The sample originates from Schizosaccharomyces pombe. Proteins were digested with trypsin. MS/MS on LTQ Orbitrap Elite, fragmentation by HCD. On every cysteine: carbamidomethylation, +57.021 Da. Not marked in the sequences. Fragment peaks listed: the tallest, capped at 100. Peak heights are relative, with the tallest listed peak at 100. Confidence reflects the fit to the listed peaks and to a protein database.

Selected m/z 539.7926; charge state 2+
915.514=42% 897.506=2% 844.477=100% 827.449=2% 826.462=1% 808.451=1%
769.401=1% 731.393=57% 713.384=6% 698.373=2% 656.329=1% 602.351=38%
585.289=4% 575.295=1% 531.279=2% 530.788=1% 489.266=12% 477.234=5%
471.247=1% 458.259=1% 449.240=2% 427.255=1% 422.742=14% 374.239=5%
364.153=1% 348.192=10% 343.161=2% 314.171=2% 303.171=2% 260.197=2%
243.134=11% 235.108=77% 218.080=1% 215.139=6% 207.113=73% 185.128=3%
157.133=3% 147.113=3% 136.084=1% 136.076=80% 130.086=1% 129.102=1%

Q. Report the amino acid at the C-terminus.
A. Lysine, written K.

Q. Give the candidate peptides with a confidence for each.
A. YALELDNLK
Confidence: confident

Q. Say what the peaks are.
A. 844.48 y7, 136.08 Imm-Y, 235.11 b2, 207.11 a2, 731.39 y6, 915.51 y8, 602.35 y5, 422.74 y7^2+, 489.27 y4, 243.13 internal LE, 348.19 b3, 215.14 internal LE-CO, 713.38 y6-H2O, 374.24 y3, 477.23 b4, 147.11 y1, 157.13 internal AL-CO, 185.13 internal AL, 449.24 a4, 260.20 y2, 314.17 internal ALE, 827.45 y7-NH3, 343.16 internal LDN, 531.28 p-NH3^2+, 897.51 y8-H2O, 130.09 y1-NH3, 826.46 y7-H2O, 530.79 p-H2O^2+, 458.26 y8^2+, 129.10 y1-H2O, 427.26 internal ALEL, 471.25 internal LELD

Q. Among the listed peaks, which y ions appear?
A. y1, y2, y3, y4, y5, y6, y7 and y8.

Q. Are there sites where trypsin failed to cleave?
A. No.

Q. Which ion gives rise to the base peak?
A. The signal at m/z 844.477 corresponds to y7, namely the last 7 residues (LELDNLK), charge 1+.